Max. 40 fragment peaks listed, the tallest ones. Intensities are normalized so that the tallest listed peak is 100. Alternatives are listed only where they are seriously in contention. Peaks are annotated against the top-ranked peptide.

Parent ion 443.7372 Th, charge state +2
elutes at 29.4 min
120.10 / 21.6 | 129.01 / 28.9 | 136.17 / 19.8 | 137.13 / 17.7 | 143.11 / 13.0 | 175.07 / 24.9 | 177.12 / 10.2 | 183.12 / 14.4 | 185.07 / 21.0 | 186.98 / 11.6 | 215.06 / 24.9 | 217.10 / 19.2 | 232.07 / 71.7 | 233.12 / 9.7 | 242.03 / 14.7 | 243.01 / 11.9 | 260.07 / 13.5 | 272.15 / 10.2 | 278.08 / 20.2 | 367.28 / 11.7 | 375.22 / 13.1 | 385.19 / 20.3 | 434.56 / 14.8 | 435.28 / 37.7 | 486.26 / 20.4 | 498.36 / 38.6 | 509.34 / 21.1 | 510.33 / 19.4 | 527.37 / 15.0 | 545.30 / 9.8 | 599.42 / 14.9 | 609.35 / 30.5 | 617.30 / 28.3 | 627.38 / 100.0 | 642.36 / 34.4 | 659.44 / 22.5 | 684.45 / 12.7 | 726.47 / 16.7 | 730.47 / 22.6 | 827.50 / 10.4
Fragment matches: 185.07 = y1 +R(+10.01); 272.15 = y2 +S; 385.19 = y3 +L; 498.36 = y4 +I; 627.38 = y5 +E; 726.47 = y6 +V; 260.07 = b2 +C(+57.02)V; 367.28 = y3-H2O; 242.03 = b2-H2O; 232.07 = a2
Best candidate: C(+57.02)VEILSR(+10.01)
Assignment confidence: secure, 99%
Bonds covered: 6 of 6
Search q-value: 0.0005
From protein: 2-hydroxyacyl-CoA lyase 2 (ILVBL, A1L0T0)
Protein's organism: Homo sapiens
Neutral mass: 885.460 Da

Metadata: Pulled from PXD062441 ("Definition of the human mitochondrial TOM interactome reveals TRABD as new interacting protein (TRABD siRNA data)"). The sample under study is from Homo sapiens. Experimental condition: strain: HEK293 Flp-In T-REx; material: whole cell lysate; medium: SILAC DMEM high glucose with 10% dialyzed FBS; time: 72 h after siRNA transfection; silac mix: TRABD siRNA versus non-targeting siRNA. For digestion, trypsin was used. MS instrument: Orbitrap Ascend | fragmentation: HCD. Fragment tolerance: 0.5 m/z.